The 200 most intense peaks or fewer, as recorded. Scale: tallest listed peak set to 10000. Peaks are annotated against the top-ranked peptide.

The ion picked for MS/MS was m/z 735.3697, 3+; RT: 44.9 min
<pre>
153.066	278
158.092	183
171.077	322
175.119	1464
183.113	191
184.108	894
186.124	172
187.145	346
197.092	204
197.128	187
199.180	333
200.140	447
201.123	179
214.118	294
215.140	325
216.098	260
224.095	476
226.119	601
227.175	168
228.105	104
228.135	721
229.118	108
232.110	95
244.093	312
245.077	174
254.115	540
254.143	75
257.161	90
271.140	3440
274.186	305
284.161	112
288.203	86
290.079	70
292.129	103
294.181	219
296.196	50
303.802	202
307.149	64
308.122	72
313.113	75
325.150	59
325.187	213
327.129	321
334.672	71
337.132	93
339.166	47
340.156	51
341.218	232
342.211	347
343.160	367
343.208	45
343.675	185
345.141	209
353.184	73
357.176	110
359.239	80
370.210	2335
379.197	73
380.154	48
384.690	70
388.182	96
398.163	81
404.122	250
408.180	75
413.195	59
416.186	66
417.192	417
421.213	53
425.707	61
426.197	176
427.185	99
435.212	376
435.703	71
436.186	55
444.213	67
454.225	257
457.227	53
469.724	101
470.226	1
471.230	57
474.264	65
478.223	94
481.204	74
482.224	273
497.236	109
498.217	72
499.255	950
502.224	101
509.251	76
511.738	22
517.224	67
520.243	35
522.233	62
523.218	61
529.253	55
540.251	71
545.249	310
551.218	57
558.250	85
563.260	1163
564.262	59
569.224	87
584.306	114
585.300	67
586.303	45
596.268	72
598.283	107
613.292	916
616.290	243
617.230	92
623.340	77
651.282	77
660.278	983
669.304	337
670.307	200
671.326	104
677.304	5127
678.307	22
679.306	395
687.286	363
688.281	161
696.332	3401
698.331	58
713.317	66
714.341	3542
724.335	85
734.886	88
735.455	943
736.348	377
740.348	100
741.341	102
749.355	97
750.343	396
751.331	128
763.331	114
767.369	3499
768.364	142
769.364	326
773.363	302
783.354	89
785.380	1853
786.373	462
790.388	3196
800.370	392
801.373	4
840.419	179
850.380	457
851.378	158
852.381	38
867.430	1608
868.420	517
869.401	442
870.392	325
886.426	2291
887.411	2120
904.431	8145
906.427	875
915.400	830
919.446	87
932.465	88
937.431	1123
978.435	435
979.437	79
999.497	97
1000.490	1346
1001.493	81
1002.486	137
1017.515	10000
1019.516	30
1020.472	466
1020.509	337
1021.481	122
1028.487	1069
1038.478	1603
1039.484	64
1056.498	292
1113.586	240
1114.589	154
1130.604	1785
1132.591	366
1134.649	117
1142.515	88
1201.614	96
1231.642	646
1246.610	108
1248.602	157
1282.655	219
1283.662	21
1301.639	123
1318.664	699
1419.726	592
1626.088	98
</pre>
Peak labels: 175.119: y1 +R | 274.186: y2 +V | 563.260: y4 +EC(cam) | 677.304: y5 +N | 790.388: y6 +I | 904.431: y7 +N | 1017.515: y8 +L | 1130.604: y9 +I | 1231.642: y10 +T | 1419.726: y12 +TS | 271.140: b2 +(cam)-VN | 370.210: b3 +V | 499.255: b4 +E | 613.292: b5 +N | 714.341: b6 +T | 785.380: b7 +A | 886.426: b8 +T | 158.092: y1-17 | 257.161: y2-17 | 417.192: y3-17 | 545.249: y4-18 | 660.278: y5-17 | 773.363: y6-17 | 887.411: y7-17 | 999.497: y8-18 | 1000.490: y8-17 | 254.115: b2-17 | 353.184: b3-17 | 482.224: b4-17 | 596.268: b5-17 | 696.332: b6-18 | 767.369: b7-18 | 868.420: b8-18 | 869.401: b8-17 | 1056.498: b10-18 | 1282.655: b12-18 | 342.211: a3 | 585.300: a5 | 186.124: int NV-28 | 187.145: int TI-28 | 197.128: int TI-18 | 199.180: int IL-28 | 200.140: int LN-28 | 201.123: int VE-28 | 214.118: int NV | 215.140: int TI | 216.098: int NT | 227.175: int IL | 228.135: int LN | 229.118: int VE | 244.093: int EN | 290.079: int EC(cam) | 325.150: int NVE-18 | 327.129: int ENT-18 | 339.166: int INE-18 | 341.218: int ILN | 343.160: int NVE | 345.141: int ENT | 357.176: int INE | 388.182: int NTAT | 404.122: int NEC(cam) | 444.213: int VENT | 564.262: y4 M+1 | 586.303: a5 M+1 | 678.307: y5 M+1 | 1001.493: y8-17 M+1 | 1283.662: b12-18 M+1
Sequence: (cam)-VNVENTATSTILNINEC(cam)VR (more likely than not, 70%)
Neutral mass: 2203.087 Da

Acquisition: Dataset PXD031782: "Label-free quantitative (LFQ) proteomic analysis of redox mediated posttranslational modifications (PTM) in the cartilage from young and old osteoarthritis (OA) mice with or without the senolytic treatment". Taxonomy: Mus musculus. Recorded for this sample: strain: C57BL/6; material: knee joint cartilage; health: osteoarthritis (anterior cruciate ligament transection). The enzyme used for digestion was trypsin. Instrument of acquisition: Q Exactive HF.